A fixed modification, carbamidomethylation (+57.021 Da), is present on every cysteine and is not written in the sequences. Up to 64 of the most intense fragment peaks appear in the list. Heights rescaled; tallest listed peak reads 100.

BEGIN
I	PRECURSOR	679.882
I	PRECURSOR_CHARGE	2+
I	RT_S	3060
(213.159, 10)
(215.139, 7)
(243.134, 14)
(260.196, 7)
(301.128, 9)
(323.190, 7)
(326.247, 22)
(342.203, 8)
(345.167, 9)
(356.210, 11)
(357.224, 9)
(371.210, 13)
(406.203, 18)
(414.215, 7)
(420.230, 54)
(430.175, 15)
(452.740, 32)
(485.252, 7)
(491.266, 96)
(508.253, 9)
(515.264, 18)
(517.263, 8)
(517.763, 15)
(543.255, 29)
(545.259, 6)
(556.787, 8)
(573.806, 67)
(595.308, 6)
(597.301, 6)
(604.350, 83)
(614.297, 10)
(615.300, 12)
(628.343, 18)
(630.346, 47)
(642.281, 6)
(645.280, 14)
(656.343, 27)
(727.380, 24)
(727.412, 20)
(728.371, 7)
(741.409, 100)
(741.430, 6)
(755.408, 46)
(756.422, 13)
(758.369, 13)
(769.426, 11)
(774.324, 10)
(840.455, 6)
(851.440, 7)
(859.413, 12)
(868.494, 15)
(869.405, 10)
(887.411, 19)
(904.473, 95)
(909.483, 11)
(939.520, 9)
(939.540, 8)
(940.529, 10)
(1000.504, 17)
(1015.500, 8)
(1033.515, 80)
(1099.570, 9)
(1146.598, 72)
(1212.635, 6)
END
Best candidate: unknown

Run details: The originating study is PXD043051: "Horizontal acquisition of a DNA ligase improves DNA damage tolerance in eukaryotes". Sample from Adineta vaga. Sample conditions: material: whole animal soluble protein extract. Peptides were produced with trypsin as the protease. Mass spectrometer: timsTOF Pro.